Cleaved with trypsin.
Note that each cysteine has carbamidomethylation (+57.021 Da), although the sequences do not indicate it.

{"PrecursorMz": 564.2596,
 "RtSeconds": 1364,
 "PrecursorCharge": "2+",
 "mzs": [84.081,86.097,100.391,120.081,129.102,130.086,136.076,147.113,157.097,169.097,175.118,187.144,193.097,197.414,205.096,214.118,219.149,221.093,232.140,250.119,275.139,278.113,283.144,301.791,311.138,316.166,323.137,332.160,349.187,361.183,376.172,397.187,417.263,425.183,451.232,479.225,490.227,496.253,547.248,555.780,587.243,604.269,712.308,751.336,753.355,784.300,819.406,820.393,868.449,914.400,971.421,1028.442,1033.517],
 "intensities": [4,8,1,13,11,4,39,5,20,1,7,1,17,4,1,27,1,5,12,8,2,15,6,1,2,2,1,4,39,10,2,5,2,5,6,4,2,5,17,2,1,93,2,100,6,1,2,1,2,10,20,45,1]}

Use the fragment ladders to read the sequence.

The precursor m/z of 564.2596 at charge 2+ translates to a neutral mass of 1126.505 Da.

y ladder (C-terminus first), start = water + proton (19.018):
y1 175.118: +156.100 = R
y2 232.140: +57.022 = G
y3 361.183: +129.043 = E
y4 490.227: +129.044 = E
y5 547.248: +57.021 = G
y6 604.269: +57.021 = G
y7 751.336: +147.067 = F
y8 914.400: +163.064 = Y
y9 971.421: +57.021 = G
y10 1028.442: +57.021 = G
Step from the final y ion to the whole peptide (MH+): 99.07 = V

b series from the N-terminal end, starting value H+ (1.007):
b? 157.097: +156.090 = a gap that fits R, or G + V (order open)
b? 214.118: +57.021 = G

The peptide matched here is VGGYFGGEEGR; its mass is calculated as 1126.504 Da.

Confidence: 99%
Fragment assignments: 120.081 is imm. F; 129.102 is a2; 136.076 is imm. Y; 157.097 is b2; 175.118 is y1; 193.097 is int(GY-28); 205.096 is int(FG); 214.118 is b3; 221.093 is int(GY); 232.140 is y2; 278.113 is int(GGY); 283.144 is int(YF-28); 311.138 is int(YF); 361.183 is y3; 376.172 is y7^2+; 425.183 is int(GGYF); 490.227 is y4; 547.248 is y5; 587.243 is y6-17; 604.269 is y6; 751.336 is y7; 914.400 is y8; 971.421 is y9; 1028.442 is y10